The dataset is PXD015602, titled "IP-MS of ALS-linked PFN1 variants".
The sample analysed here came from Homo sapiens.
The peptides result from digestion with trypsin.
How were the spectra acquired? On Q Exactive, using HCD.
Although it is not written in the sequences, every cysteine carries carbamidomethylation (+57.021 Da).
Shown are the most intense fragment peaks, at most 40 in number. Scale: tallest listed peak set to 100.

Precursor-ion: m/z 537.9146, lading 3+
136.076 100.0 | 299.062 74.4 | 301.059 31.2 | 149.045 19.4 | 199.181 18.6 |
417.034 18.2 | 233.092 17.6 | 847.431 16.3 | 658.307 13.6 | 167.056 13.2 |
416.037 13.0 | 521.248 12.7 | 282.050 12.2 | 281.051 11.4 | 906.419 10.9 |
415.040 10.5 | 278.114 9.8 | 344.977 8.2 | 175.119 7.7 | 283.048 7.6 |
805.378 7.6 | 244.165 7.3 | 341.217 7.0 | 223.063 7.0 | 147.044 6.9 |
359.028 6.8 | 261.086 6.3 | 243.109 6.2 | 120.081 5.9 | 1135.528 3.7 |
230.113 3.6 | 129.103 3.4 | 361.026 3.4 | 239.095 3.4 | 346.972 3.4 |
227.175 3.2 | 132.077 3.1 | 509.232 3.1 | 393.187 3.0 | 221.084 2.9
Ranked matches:
1) YNQATQTFHQW[Dioxidation]R | 0.90
Elemental formula: C71H98N22O22
Monoisotopic mass: 1610.7226 Da
Error: -0.4 ppm
Matched intensity: 35%
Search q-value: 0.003
Protein: Protein enabled homolog (ENAH, Q8N8S7)
Protein positions: 70-81
Observed mass: 1610.722 Da
Fragment assignments:
120.081  immonium F
136.076  immonium Y
175.119  y1
261.086  b2-NH3
278.114  b2
393.187  y2
509.232  y7-NH3++
521.248  y3
658.307  y4
805.378  y5
906.419  y6
1135.528  y8